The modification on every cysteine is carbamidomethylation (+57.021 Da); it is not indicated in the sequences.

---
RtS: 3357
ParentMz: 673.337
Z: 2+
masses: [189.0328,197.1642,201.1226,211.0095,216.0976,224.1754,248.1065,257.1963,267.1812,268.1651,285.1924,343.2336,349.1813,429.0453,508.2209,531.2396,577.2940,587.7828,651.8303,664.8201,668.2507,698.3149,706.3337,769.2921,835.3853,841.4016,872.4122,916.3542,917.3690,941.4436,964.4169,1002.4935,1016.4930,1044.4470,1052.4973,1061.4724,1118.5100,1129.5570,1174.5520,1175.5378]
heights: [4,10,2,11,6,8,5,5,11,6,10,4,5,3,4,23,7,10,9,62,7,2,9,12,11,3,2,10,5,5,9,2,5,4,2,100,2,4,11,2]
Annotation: 1061.4724: y9 | 664.8201: prec-NH3²⁺ | 531.2396: y9²⁺ | 835.3853: y7 | 267.1812: b2-H2O | 1174.5520: y10 | 285.1924: b2 | 587.7828: y10²⁺ | 706.3337: y6 | 964.4169: y8 | 577.2940: y5 | 268.1651: b2-NH3 | 257.1963: a2 | 349.1813: y3 | 1044.4470: y9-NH3
Possible sequences:
  [Carbamyl]-KLPEEEVESSR (prob. 99%)
Elemental formula: C55H92N16O23
Theoretical neutral mass: 1344.6521 Da
Intensity explained: 68%
Bond coverage: 7 of 10
Protein's organism: Homo sapiens
Measured neutral mass: 1344.659 Da
Order not fixed by the main ion series: V7-E8, S9-R11

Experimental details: The sample originates from Homo sapiens. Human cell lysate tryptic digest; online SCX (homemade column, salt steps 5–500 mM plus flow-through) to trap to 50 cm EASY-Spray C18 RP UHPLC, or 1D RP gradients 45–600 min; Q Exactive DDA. The sample: run type: fraction series; material: cell lysate tryptic digest; method: 2D SCX-RP UHPLC-MS/MS, long gradients; fraction: SCX 10 mM salt step. The peptides come from proteins digested with trypsin. For these spectra the fragmentation method was HCD.